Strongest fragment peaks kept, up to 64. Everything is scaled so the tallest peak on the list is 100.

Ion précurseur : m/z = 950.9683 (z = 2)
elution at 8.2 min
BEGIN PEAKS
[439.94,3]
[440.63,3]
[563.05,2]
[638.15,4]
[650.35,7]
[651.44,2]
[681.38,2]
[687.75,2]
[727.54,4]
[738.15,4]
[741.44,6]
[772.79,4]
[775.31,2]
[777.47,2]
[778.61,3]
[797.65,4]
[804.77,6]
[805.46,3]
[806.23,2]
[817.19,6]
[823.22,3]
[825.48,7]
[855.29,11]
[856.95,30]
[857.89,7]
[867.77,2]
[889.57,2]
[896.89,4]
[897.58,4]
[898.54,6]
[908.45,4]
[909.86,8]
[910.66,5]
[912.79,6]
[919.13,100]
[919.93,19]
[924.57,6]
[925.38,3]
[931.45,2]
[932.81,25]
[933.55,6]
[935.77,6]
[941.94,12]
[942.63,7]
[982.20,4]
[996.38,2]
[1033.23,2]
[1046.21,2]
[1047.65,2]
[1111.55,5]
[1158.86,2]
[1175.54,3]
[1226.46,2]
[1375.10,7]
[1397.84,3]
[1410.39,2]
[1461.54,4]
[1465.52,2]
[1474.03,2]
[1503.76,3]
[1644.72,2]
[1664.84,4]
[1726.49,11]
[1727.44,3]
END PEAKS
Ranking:
1) STPAAVGAM[+15.9949]EDKSAEHKR, 99%
Molecular formula: C77H129N25O29S
Calculated mass: 1899.9109 Da
Matched intensity: 20%
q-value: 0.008
Protein: Testin (TES, Q9UGI8)
Location: 214-231
Taxon: Homo sapiens
Order taken from the database: S1-T2, P3-A4, A5-V6, G7-E10, K12-E15, H16-K17
Marked peaks: 439.94 = y3, 687.75 = y12^2+, 772.79 = y14^2+, 855.29 = y7, 856.95 = y16^2+, 931.45 = b10, 941.94 = p-18^2+, 1046.21 = b11, 1461.54 = b15, 1726.49 = b17, 1727.44 = b17 isotope

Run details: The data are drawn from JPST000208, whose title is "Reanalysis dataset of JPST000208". Sample: Homo sapiens. Experimental condition: material: cultured cells; health: colorectal cancer; mixed cell lines: SW480 (non-metastatic) and SW620 (metastatic). Protease used: trypsin. MS used: LTQ Orbitrap Velos. Fragment m/z values are accurate only to about 0.5.